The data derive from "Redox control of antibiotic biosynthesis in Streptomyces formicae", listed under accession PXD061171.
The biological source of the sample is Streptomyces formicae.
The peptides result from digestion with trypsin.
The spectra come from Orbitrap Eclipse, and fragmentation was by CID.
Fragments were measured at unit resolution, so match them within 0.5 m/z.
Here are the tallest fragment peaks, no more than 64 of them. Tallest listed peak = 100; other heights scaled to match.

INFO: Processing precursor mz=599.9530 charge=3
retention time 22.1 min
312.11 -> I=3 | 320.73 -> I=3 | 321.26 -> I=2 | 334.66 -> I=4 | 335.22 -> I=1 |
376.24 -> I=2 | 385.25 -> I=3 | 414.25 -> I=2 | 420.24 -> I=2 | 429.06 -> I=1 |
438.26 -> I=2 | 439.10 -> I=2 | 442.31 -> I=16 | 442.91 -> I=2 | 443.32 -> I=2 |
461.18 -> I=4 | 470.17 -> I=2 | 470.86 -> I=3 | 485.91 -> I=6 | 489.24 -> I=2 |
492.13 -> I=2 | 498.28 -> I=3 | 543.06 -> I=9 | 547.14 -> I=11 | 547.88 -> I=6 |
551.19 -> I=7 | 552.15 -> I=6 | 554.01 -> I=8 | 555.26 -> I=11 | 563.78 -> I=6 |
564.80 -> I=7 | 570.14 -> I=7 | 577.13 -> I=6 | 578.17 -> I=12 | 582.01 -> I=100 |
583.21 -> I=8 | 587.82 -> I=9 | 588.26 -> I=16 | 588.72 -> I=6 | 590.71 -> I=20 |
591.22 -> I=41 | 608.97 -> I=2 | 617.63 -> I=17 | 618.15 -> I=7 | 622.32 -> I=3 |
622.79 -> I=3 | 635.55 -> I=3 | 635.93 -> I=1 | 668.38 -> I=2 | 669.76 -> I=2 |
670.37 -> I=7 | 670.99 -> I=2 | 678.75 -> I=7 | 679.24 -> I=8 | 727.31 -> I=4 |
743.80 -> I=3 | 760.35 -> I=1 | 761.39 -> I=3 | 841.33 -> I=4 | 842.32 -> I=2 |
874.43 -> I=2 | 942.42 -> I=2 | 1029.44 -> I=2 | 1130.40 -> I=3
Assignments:
- y2 +HR, 312.11
- y4 +GE, 498.28
- y5 +G, 555.26
- y7 +GD, 727.31
- y8 +N, 841.33
- y9 +T, 942.42
- y10 +S, 1029.44
- y11 +T, 1130.40
- b1 +(+304.21)-H, 442.31
- b4(2+) +PET, 385.25
- b8(2+), 564.80
- y8 13C, 842.32
Match: (+304.21)-HPETSTNGDGGEHR, probability 99%
Modified residues: a TMTpro tag on the N-terminus
Matched intensity: 13%
Bond coverage: 10 of 13
Protein match: NYN domain-containing protein (KY5_2040c, A0A291Q689)
Order taken from the database: P2-E3, G11-E12, H13-R14